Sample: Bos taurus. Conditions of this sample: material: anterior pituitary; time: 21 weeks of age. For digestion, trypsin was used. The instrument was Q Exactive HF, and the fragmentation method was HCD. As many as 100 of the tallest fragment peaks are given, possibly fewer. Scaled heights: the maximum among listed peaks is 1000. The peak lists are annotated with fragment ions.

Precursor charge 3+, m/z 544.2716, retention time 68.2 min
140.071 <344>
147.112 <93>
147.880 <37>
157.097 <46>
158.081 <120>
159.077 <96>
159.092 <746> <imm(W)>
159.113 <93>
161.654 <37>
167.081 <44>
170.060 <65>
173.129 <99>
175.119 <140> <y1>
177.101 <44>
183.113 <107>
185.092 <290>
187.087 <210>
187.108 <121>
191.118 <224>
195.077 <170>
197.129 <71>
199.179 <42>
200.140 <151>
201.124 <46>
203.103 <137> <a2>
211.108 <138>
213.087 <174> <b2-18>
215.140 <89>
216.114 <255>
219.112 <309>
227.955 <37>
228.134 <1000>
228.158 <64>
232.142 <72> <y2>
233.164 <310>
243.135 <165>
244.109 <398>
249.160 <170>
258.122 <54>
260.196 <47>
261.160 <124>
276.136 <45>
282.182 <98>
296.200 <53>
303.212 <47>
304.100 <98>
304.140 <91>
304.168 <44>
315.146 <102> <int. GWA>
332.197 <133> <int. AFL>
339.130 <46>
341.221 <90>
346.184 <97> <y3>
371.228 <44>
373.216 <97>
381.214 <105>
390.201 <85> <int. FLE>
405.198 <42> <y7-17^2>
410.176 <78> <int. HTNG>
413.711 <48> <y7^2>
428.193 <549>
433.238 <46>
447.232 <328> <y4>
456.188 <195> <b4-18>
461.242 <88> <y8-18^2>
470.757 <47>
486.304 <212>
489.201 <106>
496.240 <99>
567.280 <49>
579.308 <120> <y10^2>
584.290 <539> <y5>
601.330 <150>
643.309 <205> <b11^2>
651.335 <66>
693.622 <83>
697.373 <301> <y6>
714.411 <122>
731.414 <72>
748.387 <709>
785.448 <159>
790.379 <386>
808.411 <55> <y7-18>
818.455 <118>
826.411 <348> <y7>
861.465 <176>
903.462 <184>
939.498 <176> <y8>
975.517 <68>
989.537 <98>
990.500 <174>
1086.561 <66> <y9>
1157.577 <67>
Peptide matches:
1) ETGWAFLELHTNGR	99%
Modifications: none | Elemental formula: C73H107N21O22 | Backbone bonds with an ion: 10 of 13 | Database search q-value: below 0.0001 | Source protein: Putative phospholipase B-like 2 (PLBD2, Q2KIY5) | Residues whose order the peaks leave open: E1-W4
Likely co-fragmented peptide: VGFALDLPTR, 2+, precursor 544.81. Ions: b2 157.097, b3 304.168, y3 373.216, y4 486.304, y5 601.330, y6 714.411, y7 785.448, y9 989.537